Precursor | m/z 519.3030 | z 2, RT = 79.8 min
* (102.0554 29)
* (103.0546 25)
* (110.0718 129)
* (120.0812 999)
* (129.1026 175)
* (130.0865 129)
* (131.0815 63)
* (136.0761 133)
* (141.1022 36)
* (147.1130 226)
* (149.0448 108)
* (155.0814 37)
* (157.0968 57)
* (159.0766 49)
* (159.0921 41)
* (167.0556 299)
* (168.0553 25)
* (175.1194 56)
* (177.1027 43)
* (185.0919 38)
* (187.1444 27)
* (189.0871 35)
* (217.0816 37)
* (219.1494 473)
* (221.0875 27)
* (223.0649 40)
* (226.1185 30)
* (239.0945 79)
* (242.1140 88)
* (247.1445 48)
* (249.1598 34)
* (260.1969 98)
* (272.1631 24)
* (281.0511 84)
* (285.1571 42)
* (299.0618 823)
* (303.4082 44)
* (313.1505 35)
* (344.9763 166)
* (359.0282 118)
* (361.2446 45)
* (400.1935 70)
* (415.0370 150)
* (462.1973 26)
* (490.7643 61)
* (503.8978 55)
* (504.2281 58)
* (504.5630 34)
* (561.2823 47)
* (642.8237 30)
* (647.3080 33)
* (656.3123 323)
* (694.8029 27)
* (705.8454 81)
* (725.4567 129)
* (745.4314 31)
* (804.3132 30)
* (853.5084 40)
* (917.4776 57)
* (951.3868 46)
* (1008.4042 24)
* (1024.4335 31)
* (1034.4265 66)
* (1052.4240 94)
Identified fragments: 147.1130 = y1, 260.1969 = y2, 361.2446 = y3, 725.4567 = y7, 853.5084 = y9, 185.0919 = b2, 242.1140 = b3, 313.1505 = b4, 129.1026 = y1-H2O, 130.0865 = y1-NH3, 157.0968 = a2, 285.1571 = a4
ID: SPGAPGPLTLK
Posterior probability: 0.90
Elemental formula: C47H80N12O14
Calculated monoisotopic mass: 1036.5917 Da
Precursor error: -0.2 ppm
Matched intensity: 17%
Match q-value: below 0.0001
Protein match: Zyxin (ZYX, Q15942)
Protein positions: 344-354
Neutral mass: 1036.591 Da

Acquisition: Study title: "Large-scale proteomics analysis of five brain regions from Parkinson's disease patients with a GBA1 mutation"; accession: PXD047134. The sample was sourced from Homo sapiens. Sample details: material: brain tissue; clinical group: idiopathic Parkinson's disease. Protein cleavage by trypsin. Instrument: Q Exactive HF (fragmentation by HCD).